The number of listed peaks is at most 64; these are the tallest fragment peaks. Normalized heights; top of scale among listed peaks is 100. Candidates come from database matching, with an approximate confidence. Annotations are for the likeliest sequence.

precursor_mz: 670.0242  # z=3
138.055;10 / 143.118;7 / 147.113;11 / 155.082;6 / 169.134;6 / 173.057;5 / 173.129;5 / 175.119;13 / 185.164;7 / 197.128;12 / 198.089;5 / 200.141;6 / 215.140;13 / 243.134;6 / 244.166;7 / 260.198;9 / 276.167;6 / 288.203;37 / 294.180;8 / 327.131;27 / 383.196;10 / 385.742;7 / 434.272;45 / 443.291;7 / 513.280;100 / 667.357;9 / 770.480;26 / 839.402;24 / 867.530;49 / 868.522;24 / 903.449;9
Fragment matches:
| m/z | ion |
|---|---|
| 147.11 | y1 |
| 155.08 | internal PG |
| 169.13 | internal PV-CO |
| 173.06 | internal GD |
| 197.13 | internal PV |
| 200.14 | y2-H2O |
| 215.14 | internal TL |
| 294.18 | internal PPV |
| 327.13 | internal DPGG |
| 383.20 | internal LDPG |
| 385.74 | y8^2 |
| 434.27 | y9^2 |
| 513.28 | b4 |
| 667.36 | b6 |
| 770.48 | y8 |
| 839.40 | b8 |
| 867.53 | y9 |
Peptide: RQLDPGGDQSSPPVTLAAAK
ID confidence: 0.90
Competing matches: n/a
PTMs: none
Elemental formula: C85H142N26O30
Error: +6.1 ppm
Backbone bonds with an ion: 6 of 19
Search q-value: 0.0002
Source protein: Integrin alpha-3 (Itga3, Q62470)
Residues: 877-896
Taxon: Mus musculus
Neutral mass: 2007.051 Da

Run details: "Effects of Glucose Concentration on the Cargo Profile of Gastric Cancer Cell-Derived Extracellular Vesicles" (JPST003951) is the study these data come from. The sample analysed here came from Mus musculus. Recorded for this sample: strain: GAN-KP gastric cancer cells; material: extracellular vesicles from conditioned medium. The peptides result from digestion with trypsin. The instrument used was Q Exactive.